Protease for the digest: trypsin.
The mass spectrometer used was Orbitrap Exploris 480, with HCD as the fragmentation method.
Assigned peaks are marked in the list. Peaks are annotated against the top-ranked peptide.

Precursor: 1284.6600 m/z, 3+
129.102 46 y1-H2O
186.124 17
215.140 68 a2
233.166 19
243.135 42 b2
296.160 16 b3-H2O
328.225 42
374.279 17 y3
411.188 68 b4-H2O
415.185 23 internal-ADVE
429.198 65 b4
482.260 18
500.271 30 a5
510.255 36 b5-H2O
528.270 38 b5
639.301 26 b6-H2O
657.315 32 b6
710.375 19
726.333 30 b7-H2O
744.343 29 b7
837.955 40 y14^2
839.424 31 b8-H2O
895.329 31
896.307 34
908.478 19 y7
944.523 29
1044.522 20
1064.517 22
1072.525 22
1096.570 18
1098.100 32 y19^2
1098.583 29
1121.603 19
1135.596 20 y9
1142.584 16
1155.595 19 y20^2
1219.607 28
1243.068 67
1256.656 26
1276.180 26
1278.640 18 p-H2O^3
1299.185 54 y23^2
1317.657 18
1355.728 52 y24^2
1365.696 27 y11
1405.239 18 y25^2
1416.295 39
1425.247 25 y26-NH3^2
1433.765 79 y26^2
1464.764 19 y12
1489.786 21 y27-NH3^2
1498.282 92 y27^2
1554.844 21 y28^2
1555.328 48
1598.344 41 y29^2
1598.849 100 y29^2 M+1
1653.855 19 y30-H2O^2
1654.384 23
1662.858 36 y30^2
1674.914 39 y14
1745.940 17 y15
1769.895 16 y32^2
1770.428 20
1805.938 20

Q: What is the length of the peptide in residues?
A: 35 amino acid residues.

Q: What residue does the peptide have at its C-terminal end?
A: Lysine [K].

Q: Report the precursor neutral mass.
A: Computed: 3850.958 Da. Method: (m/z − 1.00728) × 3.

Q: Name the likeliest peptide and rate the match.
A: ELADVESIEGVISSLDGTKYAPIVTENLEEFEKVK
How sure: very strong

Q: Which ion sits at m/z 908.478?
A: m/z 908.478 represents y7, namely the last 7 residues (EEFEKVK), charge 1+.

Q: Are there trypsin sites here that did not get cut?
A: 2 skipped, after K19 and K33.

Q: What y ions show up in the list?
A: y3, y7, y9, y11, y12, y14, y15, y19, y20, y23, y24, y25, y26, y27, y28, y29, y30 and y32.

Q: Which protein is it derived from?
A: A-type ATP synthase subunit C (atpC, Q6LYE9, Methanococcus maripaludis), residues 290 to 324.